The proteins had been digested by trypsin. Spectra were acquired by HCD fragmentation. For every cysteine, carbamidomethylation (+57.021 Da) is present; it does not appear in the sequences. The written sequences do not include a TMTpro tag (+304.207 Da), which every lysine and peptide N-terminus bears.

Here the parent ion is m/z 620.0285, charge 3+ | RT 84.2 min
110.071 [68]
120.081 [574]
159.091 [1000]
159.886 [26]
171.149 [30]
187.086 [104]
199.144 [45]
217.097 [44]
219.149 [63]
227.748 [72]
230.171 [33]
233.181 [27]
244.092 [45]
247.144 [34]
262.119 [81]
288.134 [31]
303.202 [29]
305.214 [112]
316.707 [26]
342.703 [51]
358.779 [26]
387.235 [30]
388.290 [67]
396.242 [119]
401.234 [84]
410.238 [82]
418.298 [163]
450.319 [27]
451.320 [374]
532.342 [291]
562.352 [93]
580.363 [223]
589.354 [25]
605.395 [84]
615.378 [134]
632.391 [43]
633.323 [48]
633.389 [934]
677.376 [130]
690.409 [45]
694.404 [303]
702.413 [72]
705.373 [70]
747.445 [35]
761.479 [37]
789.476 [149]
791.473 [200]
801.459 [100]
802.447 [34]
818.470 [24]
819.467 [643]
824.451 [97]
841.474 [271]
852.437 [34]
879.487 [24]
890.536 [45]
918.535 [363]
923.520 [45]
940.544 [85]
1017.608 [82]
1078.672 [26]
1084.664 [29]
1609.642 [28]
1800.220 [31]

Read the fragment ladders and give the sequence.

The 3+ precursor at m/z 620.0285 corresponds to a neutral mass of 1857.064 Da.

y ions read from the C-terminal end; the starting point is water plus a proton (19.018):
y1 451.320: +432.302 = K(+304.21)
y2 580.363: +129.043 = E
y3 694.404: +114.041 = N
y4 841.474: +147.070 = F
y5 940.544: +99.070 = V
Difference between MH+ and the last y ion: 917.53 = residues not identified by this step

b ions: N-terminus first, starting mass one proton (1.007):
b1 418.298: +417.291 = L/I with the terminal +304.21
b2 532.342: +114.044 = N
b3 633.389: +101.047 = T
b4 819.467: +186.078 = W
b5 918.535: +99.068 = V
b6 1017.608: +99.073 = V

The matching peptide is LNTWVVFNEK; 1857.065 Da is its calculated mass. The steps do not tell L from I, so the letters chosen there are not shown by the ladders.

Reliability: 0.99
Ions assigned: 451.320 [y1]; 580.363 [y2]; 694.404 [y3]; 841.474 [y4]; 940.544 [y5]; 418.298 [b1]; 532.342 [b2]; 633.389 [b3]; 819.467 [b4]; 918.535 [b5]; 1017.608 [b6]; 562.352 [y2-H2O]; 677.376 [y3-NH3]; 824.451 [y4-NH3]; 923.520 [y5-NH3]; 615.378 [b3-H2O]; 801.459 [b4-H2O]; 802.447 [b4-NH3]; 605.395 [a3]; 791.473 [a4]; 171.149 [VV-CO internal]; 199.144 [VV internal]; 219.149 [VF-CO internal]; 244.092 [NE internal]; 247.144 [VF internal]; 262.119 [FN internal]; 288.134 [TW internal]; 120.081 [immonium F]; 159.091 [immonium W]; 305.214 [intact tag]